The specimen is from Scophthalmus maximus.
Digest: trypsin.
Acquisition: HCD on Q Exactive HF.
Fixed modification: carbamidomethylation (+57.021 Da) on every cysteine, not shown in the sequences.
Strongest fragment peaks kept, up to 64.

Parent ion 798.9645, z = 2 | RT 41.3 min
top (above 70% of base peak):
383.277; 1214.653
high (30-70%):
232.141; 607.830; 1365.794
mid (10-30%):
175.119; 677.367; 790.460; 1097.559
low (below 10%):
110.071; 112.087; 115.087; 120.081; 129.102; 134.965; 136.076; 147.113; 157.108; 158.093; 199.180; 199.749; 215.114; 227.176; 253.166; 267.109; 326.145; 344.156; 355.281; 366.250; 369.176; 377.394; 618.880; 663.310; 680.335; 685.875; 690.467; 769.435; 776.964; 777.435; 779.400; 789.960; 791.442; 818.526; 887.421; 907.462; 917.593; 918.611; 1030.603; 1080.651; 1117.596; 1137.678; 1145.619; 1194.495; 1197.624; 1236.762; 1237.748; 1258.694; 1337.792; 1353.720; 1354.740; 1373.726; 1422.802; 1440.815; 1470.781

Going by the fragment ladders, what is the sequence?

For precursor m/z 798.9645 and charge 2+: neutral mass 1595.914 Da.

The y-ion series, read from the C-terminus, with a start of 19.018 (water plus a proton):
y1 175.119: +156.101 = R
y2 232.141: +57.022 = G
y? 680.335: +448.194 = a gap that this step does not resolve
y? 779.400: +99.065 = V
y? 907.462: +128.062 = Q
y? 1117.596: +210.134 = possibly L/I + P
y? 1214.653: +97.057 = P
Mass difference, last y ion to MH+: 382.27 = a gap that this step does not resolve

b ions read from the N-terminal end; the starting point is a proton (1.007):
b2 227.176: +226.169 = tentatively L/I + L/I
b3 383.277: +156.101 = R
b? 690.467: +307.190 = a gap that this step does not resolve
b? 818.526: +128.059 = Q
b? 917.593: +99.067 = V
b? 1080.651: +163.058 = Y
b? 1137.678: +57.027 = G
b? 1365.794: +228.116 = possibly D + L/I, or E + V
b? 1422.802: +57.008 = G
Beyond the last b ion, up to the whole peptide (MH+, less water): 156.11 = R

That gives [226.169]RP[210.134]QVYG[228.116]GR; these steps do not settle the rest.

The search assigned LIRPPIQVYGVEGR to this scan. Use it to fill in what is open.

226.169 = LI (calculated 226.168)
210.134 = PI (calculated 210.137)
228.116 = VE (calculated 228.111)
Peptide mass: 1595.915 Da (calculated).

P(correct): 0.99
Marked peaks: 112.09 -> imm. R-NH3, 136.08 -> imm. Y, 157.11 -> y1-H2O, 158.09 -> y1-NH3, 175.12 -> y1, 199.18 -> a2, 215.11 -> y2-NH3, 227.18 -> b2, 232.14 -> y2, 344.16 -> y3-NH3, 355.28 -> a3, 366.25 -> b3-NH3, 383.28 -> b3, 607.83 -> y11++, 618.88 -> b11++, 663.31 -> y6-NH3, 677.37 -> y12-NH3++, 680.34 -> y6, 685.88 -> y12++, 690.47 -> b6, 779.40 -> y7, 789.96 -> prec-H2O++, 790.46 -> prec-NH3++, 818.53 -> b7, 907.46 -> y8, 917.59 -> b8, 1080.65 -> b9, 1117.60 -> y10, 1137.68 -> b10, 1197.62 -> y11-NH3, 1214.65 -> y11, 1337.79 -> a12, 1353.72 -> y12-NH3, 1365.79 -> b12, 1422.80 -> b13
Looks chimeric with: KPDIDEIVLVGGSTR (2+), giving 1145.62 -> y11, 1258.69 -> y12, 1373.73 -> y13, 1470.78 -> y14